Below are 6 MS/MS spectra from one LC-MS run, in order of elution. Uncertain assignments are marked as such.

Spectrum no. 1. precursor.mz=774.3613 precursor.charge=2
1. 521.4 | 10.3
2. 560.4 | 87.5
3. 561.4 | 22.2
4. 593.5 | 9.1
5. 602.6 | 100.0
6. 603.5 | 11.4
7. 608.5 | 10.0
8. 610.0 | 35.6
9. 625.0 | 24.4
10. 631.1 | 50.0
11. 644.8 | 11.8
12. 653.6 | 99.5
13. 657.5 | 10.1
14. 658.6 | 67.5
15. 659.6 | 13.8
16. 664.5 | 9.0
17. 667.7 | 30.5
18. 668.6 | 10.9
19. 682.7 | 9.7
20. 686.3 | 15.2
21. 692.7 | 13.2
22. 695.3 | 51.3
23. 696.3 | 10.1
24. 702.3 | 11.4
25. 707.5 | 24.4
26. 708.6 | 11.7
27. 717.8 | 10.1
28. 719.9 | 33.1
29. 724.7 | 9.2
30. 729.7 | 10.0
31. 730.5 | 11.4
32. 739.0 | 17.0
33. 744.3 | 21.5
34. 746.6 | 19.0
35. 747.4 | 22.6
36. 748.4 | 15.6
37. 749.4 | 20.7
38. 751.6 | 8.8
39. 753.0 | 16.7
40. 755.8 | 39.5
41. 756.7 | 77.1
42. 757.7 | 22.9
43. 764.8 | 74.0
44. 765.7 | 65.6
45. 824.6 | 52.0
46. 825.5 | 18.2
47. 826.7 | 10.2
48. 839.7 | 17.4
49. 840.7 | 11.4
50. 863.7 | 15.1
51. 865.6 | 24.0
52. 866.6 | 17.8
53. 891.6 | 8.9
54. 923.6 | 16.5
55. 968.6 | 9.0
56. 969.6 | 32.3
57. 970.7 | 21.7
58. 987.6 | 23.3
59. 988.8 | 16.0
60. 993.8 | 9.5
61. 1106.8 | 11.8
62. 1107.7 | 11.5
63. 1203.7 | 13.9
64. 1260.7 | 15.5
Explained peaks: y12²⁺ at 653.6, y7 at 824.6, y6 at 695.3, y11²⁺ or b6 at 625.0, y7 13C at 825.5, y8 at 923.6, y5 at 521.4, y13²⁺ at 717.8, y6 13C at 696.3
Best candidate: LEGPNNVEC[Propionamide]TTSGR, 0.40

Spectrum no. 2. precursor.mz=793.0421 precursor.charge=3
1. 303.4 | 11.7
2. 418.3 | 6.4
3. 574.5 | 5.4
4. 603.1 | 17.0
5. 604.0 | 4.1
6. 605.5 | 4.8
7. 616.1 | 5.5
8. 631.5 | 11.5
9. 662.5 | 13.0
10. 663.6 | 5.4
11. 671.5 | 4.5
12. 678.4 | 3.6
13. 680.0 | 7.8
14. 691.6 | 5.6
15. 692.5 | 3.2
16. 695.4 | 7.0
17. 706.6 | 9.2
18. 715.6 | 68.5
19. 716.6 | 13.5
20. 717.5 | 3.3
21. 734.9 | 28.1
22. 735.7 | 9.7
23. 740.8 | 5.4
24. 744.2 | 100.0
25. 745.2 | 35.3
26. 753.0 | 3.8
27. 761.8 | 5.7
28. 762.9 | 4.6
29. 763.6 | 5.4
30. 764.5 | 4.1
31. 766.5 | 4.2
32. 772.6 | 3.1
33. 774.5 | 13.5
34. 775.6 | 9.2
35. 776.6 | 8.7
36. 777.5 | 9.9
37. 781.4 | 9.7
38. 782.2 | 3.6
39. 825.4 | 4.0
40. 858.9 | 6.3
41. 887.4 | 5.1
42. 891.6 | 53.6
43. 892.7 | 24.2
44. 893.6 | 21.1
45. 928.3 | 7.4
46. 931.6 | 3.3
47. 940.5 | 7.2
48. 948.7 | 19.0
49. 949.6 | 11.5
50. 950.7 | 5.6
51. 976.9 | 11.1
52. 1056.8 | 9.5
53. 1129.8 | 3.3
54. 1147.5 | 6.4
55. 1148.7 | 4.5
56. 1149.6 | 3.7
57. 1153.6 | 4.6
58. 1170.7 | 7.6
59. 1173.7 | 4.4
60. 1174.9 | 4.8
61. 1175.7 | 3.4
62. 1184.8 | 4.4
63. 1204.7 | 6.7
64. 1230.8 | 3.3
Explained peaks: y15²⁺ at 744.2, y14²⁺ at 715.6, b10 at 891.6, b10 13C at 892.7, b11 at 948.7, y12²⁺ at 603.1, b9-H2O at 774.5, y6 at 662.5, y5²⁺ at 303.4, y9 at 949.6, y20²⁺ at 976.9, y19²⁺ at 928.3, y12 at 1204.7, y9 13C at 950.7, b14²⁺ at 616.1, y7 at 763.6, y6 13C at 663.6, y11²⁺ at 574.5, y5 at 605.5, b13 at 1173.7, b14 at 1230.8
Best candidate: TGPP[Oxidation]GPP[Oxidation]GVVGPQGPTGETGPM[Oxidation]GER, 0.25; else TGPP[Oxidation]GPP[Oxidation]GVVGPQGPTGETGP[Oxidation]MGER, 0.10
The doubt is over which residue is modified.

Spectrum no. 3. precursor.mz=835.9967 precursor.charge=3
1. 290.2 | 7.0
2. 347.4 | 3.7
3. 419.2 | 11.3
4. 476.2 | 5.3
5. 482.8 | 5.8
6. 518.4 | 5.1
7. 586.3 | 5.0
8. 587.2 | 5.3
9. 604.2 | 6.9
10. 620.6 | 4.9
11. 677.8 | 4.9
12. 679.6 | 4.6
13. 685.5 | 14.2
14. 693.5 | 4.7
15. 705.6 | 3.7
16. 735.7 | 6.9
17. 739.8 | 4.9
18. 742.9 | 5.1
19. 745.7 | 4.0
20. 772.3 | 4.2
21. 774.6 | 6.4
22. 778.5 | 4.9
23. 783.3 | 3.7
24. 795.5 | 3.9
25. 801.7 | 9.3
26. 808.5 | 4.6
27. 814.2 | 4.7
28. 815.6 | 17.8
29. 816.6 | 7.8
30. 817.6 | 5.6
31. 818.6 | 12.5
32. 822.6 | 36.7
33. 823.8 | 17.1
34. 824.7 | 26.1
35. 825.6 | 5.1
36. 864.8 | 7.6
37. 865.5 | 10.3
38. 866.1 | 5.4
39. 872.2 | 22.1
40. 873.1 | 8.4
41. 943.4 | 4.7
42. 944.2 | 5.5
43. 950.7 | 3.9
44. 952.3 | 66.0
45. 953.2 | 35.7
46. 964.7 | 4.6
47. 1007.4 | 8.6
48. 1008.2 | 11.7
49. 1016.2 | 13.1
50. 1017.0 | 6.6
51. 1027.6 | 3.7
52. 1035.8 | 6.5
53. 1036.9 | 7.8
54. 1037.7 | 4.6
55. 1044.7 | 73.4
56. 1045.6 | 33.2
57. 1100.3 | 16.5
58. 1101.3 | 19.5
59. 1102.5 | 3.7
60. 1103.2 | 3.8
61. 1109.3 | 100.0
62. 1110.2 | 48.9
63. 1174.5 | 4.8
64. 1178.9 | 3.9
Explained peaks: y19²⁺ at 1109.3, y18²⁺ at 1044.7, y16²⁺ at 952.3, y14²⁺ at 822.6, y15²⁺ at 872.2, y19-H2O²⁺ or y19-NH3²⁺ at 1100.3, y17²⁺ at 1016.2, b3 at 419.2, y17-NH3²⁺ or y17-H2O²⁺ at 1007.4, b2 at 290.2, b5 at 604.2, b4 at 476.2, b5-NH3 at 587.2, b19²⁺ at 1102.5
Best candidate: C[Carbamidomethyl]EEGQC[Carbamidomethyl]VC[Propionamide]DEGFAGVDC[Carbamidomethyl]SEKR, 0.70

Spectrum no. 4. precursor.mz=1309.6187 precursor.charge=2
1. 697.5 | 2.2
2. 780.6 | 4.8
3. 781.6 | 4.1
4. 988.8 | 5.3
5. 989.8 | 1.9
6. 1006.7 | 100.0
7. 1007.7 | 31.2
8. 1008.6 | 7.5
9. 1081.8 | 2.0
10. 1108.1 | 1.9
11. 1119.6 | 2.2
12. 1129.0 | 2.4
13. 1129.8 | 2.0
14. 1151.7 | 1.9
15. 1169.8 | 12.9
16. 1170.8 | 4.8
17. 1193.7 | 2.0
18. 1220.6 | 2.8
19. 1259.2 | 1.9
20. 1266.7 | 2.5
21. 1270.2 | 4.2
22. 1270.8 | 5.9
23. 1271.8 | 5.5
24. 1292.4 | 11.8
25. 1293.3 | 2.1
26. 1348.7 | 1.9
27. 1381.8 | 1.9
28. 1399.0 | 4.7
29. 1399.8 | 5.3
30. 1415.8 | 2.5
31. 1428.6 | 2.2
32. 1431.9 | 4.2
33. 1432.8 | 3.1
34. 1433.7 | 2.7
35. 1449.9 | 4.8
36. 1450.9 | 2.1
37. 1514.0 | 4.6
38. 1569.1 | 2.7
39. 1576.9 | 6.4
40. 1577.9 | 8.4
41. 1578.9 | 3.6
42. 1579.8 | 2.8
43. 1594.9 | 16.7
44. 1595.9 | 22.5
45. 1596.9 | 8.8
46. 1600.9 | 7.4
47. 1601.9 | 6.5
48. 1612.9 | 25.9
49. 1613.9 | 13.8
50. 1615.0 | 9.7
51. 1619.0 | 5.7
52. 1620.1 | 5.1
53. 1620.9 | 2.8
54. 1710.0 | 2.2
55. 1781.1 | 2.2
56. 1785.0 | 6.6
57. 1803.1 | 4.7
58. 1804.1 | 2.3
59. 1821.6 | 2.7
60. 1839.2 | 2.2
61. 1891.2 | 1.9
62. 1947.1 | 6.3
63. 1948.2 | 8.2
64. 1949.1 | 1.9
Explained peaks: y9 at 1006.7, y9 13C at 1007.7, b14 at 1612.9, b14-NH3 at 1595.9, b14-H2O at 1594.9, b14 13C at 1613.9, y10 at 1169.8, b14-NH3 13C at 1596.9, y17 13C at 1948.2, y14 at 1600.9, y15-H2O at 1785.0, y14 13C at 1601.9, y17 at 1947.1, y11 at 1270.8, y11 13C at 1271.8, y9-H2O at 988.8, y7 at 780.6, y10 13C at 1170.8, b13 at 1449.9, y12 at 1399.0, y15 at 1803.1, y13 at 1514.0, b13-H2O at 1431.9, b11 at 1220.6, y15 13C at 1804.1, b15 at 1710.0, b13 13C at 1450.9, b12 at 1348.7, y10-H2O at 1151.7
Best candidate: NTEILTGSW[Oxidation]SDQTYPEGTQAIYK, 0.40

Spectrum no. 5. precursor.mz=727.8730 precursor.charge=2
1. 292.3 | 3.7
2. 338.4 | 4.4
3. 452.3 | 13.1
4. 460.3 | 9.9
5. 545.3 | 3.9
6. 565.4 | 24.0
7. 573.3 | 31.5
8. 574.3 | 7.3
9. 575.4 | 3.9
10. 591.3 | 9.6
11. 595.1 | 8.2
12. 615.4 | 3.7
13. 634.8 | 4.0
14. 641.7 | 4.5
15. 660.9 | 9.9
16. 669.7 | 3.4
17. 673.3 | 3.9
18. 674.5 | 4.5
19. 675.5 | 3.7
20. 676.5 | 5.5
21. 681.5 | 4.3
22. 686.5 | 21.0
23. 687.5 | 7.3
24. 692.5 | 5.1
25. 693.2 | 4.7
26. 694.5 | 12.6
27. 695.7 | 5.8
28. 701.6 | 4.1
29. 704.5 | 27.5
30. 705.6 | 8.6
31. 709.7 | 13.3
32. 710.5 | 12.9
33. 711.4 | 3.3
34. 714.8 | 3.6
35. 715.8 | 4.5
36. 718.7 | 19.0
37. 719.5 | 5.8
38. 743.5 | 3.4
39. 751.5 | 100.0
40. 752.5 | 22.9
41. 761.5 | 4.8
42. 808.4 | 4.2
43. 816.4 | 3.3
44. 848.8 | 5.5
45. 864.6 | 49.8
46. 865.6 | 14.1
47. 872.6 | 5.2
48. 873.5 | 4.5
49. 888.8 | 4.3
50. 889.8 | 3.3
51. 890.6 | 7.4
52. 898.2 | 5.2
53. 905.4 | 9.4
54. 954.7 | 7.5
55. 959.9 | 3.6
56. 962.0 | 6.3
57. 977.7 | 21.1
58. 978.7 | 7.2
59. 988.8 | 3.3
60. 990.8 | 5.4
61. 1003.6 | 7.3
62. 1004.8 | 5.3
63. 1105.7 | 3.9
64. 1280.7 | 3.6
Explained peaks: y6 at 751.5, y7 at 864.6, b5-H2O at 573.3, b6 at 704.5, y4 at 565.4, y6 13C at 752.5, y8 at 977.7, b6-H2O at 686.5, y7 13C at 865.6, y3 at 452.3, y5 at 694.5, b4-H2O at 460.3, b5 at 591.3, b6 13C at 705.6, b8 at 890.6, b9 at 1003.6, y8 13C at 978.7, b9 13C at 1004.8, b8-H2O at 872.6, b7 at 761.5, y2 at 338.4, y9 at 1105.7, b11 at 1280.7, b7-H2O at 743.5
Best candidate: EGYQLLGEINYR, 0.90

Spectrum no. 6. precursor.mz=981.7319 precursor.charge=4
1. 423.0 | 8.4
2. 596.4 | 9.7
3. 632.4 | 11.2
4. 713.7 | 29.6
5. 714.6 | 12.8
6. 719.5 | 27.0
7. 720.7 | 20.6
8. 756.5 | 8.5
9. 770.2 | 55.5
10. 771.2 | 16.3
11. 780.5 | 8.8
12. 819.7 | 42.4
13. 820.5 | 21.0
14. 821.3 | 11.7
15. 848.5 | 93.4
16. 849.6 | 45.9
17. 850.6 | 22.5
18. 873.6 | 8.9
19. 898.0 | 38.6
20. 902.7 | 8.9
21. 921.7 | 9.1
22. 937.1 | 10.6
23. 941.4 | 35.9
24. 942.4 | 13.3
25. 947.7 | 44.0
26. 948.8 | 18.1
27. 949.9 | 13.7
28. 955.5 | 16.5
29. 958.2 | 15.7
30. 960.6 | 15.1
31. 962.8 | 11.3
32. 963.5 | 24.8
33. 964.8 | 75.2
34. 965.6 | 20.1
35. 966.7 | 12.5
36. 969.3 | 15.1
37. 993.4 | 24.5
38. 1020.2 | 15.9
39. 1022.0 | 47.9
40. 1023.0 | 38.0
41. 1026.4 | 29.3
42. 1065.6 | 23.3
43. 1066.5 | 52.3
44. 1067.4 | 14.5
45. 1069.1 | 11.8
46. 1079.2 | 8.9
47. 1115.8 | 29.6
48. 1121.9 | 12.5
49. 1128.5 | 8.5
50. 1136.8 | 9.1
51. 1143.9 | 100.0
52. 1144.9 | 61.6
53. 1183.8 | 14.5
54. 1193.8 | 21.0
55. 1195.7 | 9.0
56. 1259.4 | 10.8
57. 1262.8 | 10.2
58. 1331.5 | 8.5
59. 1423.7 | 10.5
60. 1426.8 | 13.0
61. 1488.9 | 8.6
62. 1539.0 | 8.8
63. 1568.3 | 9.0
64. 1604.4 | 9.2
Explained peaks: y22²⁺ at 1143.9, y7 at 848.5, y18²⁺ at 964.8, y19²⁺ at 1022.0, y7 13C at 849.6, y8 at 947.7, b19²⁺ at 941.4, y6 at 719.5, y20²⁺ at 1065.6, y8 13C at 948.8, b14 at 1426.8, b6-H2O or b13²⁺ at 632.4, b9 at 921.7, b31²⁺ at 1539.0, y25²⁺ or b27-H2O²⁺ at 1331.5
Best candidate: ALC[Carbamidomethyl]GFTEAAAQ[Deamidated]AAYLVGVSDPNSQAGQQGLVEPTQFAR, 0.50

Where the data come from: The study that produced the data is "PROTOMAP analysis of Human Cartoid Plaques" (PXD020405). The biological material was derived from Homo sapiens. Sample details: material: carotid atherosclerotic plaque tissue; clinical group: carotid atherosclerosis; method: SDS-PAGE in-gel tryptic digest, label-free LC-MS/MS; fraction: gel band 3. Enzymatic digestion was performed using trypsin. The method of fragmentation was CID. Low-resolution MS/MS; allow 0.5 m/z on fragment masses.